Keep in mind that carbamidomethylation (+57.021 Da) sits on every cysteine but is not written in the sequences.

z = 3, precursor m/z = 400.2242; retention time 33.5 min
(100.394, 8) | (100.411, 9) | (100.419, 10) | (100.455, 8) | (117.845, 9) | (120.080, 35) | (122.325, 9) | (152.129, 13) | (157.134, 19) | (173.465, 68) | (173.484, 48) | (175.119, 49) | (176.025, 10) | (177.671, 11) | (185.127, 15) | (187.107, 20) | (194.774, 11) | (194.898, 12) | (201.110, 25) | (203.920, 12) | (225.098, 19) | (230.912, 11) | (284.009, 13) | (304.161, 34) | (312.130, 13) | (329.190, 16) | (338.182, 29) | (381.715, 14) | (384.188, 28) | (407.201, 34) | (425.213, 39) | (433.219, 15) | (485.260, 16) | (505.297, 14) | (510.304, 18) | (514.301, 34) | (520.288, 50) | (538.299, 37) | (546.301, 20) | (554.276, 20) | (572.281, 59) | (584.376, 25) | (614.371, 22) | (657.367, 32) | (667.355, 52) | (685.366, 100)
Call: ISHSLFIPER (prob. 0.99)
Mods: none; Chemical formula: C55H87N15O15; Monoisotopic mass: 1197.6506 Da; Protein match: Ribosome biogenesis protein (rei1, B6K4Y2); Protein positions: 211-220; Taxon: Schizosaccharomyces japonicus; Observed mass: 1197.651 Da
Annotation: immonium F (120.080), y1 (175.119), y3++ (201.110), internal-SH (225.098), y2 (304.161), internal-SHS (312.130), b3 (338.182), y3-NH3 (384.188), b4-H2O (407.201), b4 (425.213), a5 (510.304), y4 (514.301), b5-H2O (520.288), b5 (538.299), a6 (657.367), b6-H2O (667.355), b6 (685.366)

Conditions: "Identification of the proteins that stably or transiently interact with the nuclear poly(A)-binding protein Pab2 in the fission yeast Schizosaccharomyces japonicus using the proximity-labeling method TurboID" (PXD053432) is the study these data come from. The sample material stems from Schizosaccharomyces japonicus. The sample: material: vegetative cells; genotype: Pab2-TurboID fusion; treatment: bait: Pab2-TurboID proximity labeling; extract: streptavidin enrichment of biotinylated proteins. The enzyme used for digestion was trypsin. MS2 spectra: HCD, acquired on Orbitrap Fusion.